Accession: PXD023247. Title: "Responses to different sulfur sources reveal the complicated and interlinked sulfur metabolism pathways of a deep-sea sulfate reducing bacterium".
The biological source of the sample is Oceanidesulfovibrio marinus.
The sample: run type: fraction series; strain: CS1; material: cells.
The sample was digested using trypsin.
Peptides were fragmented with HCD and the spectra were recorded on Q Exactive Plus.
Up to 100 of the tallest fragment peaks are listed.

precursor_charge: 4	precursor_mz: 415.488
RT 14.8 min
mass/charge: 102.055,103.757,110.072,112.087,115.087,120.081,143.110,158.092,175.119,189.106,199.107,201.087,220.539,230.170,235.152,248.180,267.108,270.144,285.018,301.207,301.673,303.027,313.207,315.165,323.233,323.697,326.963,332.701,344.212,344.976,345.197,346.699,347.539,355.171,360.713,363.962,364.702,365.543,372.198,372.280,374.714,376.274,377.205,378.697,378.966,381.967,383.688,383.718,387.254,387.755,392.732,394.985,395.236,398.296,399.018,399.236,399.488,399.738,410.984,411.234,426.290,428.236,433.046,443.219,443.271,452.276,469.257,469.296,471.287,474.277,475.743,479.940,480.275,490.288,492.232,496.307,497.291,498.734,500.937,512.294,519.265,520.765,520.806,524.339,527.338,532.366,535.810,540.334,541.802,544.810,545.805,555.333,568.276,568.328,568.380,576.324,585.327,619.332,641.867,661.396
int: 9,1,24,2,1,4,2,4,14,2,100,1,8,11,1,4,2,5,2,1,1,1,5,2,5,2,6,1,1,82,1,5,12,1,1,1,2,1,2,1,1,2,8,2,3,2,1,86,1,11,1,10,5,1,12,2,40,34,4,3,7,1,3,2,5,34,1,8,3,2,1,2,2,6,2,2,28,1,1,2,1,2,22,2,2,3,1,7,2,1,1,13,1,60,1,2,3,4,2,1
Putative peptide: [TMT6plex]-M[Oxidation]LEHEELK[TMT6plex]R [secure]
Molecular formula: C66[13C]8H125N17[15N]2O21S | Calculated mass: 1657.9227 Da | Matched intensity: 35% | Cleavages seen: 7 of 8 | Protein: Type IV pili twitching motility protein PilT (DQK91_14975, A0A6P1ZDP4) | Residues: 42-50 | Taxon: Oceanidesulfovibrio marinus | Neutral mass: 1657.923 Da | Order not shown by the fragments: L7-K8
Peak labels:
  399.49 precursor-CH4SO 4+
  399.74 precursor-CH4SO 4+ iso1
  452.28 y5 2+
  110.07 H immonium
  520.81 y6 2+
  175.12 y1
  555.33 b3-CH4SO
  347.54 y6 3+
  387.76 y4 2+
  230.17 intact tag
  102.06 E immonium
  377.21 b1
  426.29 b2-CH4SO
  490.29 b2
  323.23 y3 2+
  443.27 y5-H2O 2+
  410.98 precursor-H2O 4+
  158.09 y1-NH3
  619.33 b3
  411.23 precursor-NH3 4+
  585.33 y7 2+
  112.09 R-NH3 immonium
  443.22 b5 2+
  512.29 y6-NH3 2+
  576.32 y7-H2O 2+
  378.70 b4 2+
  641.87 y8 2+
  498.73 b6-H2O 2+